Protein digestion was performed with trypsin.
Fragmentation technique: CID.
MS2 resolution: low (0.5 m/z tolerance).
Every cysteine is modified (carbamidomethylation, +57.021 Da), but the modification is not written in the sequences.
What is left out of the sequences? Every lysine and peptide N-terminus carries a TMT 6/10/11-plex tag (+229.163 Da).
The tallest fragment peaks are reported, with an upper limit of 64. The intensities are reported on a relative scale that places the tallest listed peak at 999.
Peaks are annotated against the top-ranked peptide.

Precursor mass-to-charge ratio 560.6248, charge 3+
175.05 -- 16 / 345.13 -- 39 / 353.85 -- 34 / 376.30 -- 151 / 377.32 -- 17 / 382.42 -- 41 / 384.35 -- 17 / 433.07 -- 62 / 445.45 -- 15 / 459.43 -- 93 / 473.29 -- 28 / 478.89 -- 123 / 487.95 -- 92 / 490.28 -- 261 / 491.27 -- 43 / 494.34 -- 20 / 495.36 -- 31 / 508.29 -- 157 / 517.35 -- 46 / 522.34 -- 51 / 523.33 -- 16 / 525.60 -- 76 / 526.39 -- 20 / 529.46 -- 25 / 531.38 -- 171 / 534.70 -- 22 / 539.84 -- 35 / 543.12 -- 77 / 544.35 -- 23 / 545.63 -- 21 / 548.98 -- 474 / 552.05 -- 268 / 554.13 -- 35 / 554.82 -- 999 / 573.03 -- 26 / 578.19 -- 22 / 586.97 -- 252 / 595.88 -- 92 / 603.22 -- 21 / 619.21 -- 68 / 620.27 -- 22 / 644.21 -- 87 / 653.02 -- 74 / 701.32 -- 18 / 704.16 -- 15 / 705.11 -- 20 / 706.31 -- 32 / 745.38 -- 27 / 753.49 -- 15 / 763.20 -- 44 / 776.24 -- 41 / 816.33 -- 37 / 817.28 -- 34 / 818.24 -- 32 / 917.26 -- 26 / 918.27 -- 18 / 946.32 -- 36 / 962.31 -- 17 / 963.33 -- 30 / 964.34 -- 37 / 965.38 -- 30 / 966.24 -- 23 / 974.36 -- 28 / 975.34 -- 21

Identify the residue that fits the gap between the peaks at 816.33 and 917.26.
The separation is 100.93, consistent with threonine (T) at residue mass 101.05.

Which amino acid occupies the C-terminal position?
K, that is, lysine.

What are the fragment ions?
y1 376.30 | y3 619.21 | y4 706.31 | y5 763.20 | b6 816.33 | b7 917.26 | b7++ 459.43 | b8 974.36 | b8++ 487.95 | b9++ 531.38 | y5-H2O 745.38 | b8-H2O++ 478.89 | b10-H2O++ 586.97 | y2 or y7++ 490.28 | b10++ or y9-H2O++ 595.88 | b11-H2O++ or b11-NH3++ 644.21 | y1 iso1 377.32 | y3 iso1 620.27 | b7 iso1 918.27 | b8 iso1 975.34

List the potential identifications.
NAGTQDTGSENK (99%)

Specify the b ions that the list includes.
b6, b7, b8 and b9.

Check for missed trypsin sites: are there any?
No, none.